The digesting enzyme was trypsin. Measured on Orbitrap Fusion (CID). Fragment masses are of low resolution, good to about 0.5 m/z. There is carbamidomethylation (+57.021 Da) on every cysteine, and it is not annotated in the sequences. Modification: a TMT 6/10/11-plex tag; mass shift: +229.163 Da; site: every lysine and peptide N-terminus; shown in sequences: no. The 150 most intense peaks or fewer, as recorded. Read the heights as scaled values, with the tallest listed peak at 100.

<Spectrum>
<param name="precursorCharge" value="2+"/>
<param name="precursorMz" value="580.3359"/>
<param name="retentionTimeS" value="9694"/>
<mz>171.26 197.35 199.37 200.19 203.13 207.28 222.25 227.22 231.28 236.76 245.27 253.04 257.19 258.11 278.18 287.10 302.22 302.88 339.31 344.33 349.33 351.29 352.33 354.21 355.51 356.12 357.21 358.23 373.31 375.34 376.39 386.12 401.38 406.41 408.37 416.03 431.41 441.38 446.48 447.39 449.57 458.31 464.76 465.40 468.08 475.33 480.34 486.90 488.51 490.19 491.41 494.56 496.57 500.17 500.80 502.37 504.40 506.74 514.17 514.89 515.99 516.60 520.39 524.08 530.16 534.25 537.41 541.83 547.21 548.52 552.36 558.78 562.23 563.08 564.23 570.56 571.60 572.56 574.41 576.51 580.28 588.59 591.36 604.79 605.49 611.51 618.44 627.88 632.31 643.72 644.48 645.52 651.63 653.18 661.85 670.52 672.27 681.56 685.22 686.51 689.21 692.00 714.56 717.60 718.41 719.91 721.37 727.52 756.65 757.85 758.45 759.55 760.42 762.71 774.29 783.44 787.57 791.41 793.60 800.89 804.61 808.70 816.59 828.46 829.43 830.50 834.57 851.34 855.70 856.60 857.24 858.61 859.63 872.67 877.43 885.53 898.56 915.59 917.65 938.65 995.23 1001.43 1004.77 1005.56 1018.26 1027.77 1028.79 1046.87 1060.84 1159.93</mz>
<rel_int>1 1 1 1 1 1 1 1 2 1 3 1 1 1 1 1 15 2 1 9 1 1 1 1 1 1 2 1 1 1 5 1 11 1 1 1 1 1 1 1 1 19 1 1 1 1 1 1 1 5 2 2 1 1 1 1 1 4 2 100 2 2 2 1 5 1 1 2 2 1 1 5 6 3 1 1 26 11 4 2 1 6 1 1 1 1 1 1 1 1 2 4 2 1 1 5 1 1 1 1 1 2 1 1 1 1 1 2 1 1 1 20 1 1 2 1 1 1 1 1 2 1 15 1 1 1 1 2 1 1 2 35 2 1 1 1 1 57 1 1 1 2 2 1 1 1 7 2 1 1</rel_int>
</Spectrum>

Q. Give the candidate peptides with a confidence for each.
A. NPFGNVGLL [0.99]

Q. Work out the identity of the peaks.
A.
- y2, 245.27
- y3, 302.22
- y4, 401.38
- y8, 816.59
- b1, 344.33
- b3, 588.59
- b4, 645.52
- b5, 759.55
- b6, 858.61
- b7, 915.59
- b8, 1028.79
- p-18^2+, 571.60
- b5 isotope, 760.42
- b6 isotope, 859.63

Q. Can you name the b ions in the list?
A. b1, b3, b4, b5, b6, b7 and b8.

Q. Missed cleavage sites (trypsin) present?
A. The peptide contains none.

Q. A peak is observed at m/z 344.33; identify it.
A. m/z 344.33 is assigned as b1, that is, the first residue (N), charge 1+.